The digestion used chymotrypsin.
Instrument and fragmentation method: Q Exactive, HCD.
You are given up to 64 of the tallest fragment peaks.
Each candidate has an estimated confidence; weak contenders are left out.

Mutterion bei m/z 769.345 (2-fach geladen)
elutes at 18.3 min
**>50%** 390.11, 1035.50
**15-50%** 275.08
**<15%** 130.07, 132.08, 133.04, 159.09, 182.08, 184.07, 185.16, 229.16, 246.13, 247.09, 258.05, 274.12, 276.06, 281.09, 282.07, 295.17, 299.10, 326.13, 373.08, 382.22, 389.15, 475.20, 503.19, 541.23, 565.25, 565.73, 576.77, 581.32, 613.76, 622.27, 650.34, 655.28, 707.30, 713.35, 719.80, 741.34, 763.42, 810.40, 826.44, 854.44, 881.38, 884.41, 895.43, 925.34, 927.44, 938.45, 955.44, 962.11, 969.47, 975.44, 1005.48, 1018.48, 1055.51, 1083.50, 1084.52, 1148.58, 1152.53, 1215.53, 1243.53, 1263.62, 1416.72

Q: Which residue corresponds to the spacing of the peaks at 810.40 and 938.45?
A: Between the peaks lies a gap of 128.05, matching glutamine (Q), for which the residue mass is 128.06.

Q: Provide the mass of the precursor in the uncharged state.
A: 1536.675 Da. Working: subtract the proton mass 1.00728 from the m/z, then multiply by 2.

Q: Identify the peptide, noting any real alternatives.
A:
  NC(+57.02)DIPQRAQC(+57.02)IY (prob. 0.99)

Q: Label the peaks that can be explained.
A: imm(C(cam)) (133.04) | y1 (182.08) | int(C(+57.02)I-CO) (246.13) | a2 (247.09) | b2-NH3 (258.05) | int(C(+57.02)I) (274.12) | b2 (275.08) | int(C(+57.02)D) (276.06) | y2 (295.17) | b3-NH3 (373.08) | int(PQR) (382.22) | int(C(+57.02)DI) (389.15) | b3 (390.11) | a4 (475.20) | b4 (503.19) | int(PQRAQ) (581.32) | b10-NH3 2+ (613.76) | b10 2+ (622.27) | int(PQRAQC(+57.02)) (741.34) | y6 (810.40) | b7 (884.41) | y7 (938.45) | b8 (955.44) | y8-NH3 (1018.48) | y8 (1035.50) | b9 (1083.50) | y9 (1148.58) | a10 (1215.53) | b10 (1243.53) | y10 (1263.62)